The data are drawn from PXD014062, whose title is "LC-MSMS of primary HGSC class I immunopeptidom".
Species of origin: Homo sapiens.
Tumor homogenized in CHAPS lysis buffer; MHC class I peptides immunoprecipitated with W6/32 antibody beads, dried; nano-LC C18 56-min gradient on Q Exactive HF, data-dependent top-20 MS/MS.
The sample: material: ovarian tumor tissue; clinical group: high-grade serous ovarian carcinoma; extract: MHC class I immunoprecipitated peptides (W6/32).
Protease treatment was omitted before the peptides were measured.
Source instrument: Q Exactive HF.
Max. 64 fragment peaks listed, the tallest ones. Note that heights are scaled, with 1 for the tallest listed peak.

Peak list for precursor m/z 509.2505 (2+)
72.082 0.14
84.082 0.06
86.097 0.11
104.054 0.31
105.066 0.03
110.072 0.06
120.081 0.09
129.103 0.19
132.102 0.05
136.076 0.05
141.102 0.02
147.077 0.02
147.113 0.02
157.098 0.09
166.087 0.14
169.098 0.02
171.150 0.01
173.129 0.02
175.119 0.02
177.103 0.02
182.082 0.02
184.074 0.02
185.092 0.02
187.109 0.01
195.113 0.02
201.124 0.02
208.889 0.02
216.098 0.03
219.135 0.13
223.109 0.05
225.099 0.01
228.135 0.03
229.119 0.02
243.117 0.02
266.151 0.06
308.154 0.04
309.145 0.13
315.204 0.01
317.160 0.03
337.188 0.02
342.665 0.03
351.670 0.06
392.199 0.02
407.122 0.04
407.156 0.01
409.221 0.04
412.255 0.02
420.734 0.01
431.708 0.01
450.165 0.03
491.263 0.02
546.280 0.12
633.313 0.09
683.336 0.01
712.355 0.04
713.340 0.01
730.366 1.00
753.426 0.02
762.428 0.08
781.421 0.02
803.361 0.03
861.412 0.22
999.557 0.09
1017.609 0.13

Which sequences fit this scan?
GVMPSHFSR (prob. 0.99)

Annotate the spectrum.
72.082: imm(V); 104.054: imm(M); 110.072: imm(H); 120.081: imm(F); 129.103: a2; 157.098: b2; 175.119: y1; 185.092: internal PS; 225.099: internal SH; 308.154: y5-H2O²⁺; 317.160: y5²⁺; 409.221: y3; 546.280: y4; 633.313: y5; 712.355: y6-H2O; 713.340: y6-NH3; 730.366: y6; 861.412: y7

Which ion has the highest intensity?
The m/z 730.366 peak is y6, meaning the last 6 residues (PSHFSR), charge 1+.